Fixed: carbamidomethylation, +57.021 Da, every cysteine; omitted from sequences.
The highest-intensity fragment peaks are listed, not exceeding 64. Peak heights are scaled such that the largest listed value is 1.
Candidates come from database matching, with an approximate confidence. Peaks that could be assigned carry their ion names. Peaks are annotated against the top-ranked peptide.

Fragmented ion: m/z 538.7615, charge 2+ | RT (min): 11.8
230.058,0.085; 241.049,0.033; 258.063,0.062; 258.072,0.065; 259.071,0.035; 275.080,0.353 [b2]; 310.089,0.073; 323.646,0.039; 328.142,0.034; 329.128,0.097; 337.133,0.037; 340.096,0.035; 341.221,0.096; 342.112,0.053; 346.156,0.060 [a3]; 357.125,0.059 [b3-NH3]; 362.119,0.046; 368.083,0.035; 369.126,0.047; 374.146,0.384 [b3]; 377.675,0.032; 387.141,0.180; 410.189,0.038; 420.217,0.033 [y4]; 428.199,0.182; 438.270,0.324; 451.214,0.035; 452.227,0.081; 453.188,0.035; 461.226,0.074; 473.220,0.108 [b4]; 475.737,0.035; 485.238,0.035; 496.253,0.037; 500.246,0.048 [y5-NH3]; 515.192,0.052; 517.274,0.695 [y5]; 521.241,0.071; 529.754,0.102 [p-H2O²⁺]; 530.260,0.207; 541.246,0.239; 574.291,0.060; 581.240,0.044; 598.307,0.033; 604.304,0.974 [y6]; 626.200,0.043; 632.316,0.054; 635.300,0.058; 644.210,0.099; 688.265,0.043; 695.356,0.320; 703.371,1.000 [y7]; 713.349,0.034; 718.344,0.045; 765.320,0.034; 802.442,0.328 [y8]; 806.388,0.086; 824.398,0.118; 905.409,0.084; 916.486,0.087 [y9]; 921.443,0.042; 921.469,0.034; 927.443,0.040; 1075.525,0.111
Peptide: CNVVSPGSTR
Estimated confidence: confident, 99%
Mods: only the fixed ones | Calculated monoisotopic mass: 1075.5080 Da | Error: +0.4 ppm | Bond coverage: 6 of 9 | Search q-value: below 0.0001 | From protein: 2,3-dihydro-2,3-dihydroxybenzoate dehydrogenase (entA, F8WJT0) | Organism: Brucella abortus | Observed mass: 1075.508 Da

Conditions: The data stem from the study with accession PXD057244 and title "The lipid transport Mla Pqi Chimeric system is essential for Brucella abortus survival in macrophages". organism=Brucella abortus. Recorded for this sample: material: cell lysate; extract: Strep-tag affinity pull-down of MpcA (MagStrep XT beads). Proteolysis: trypsin. Recorded on timsTOF Pro.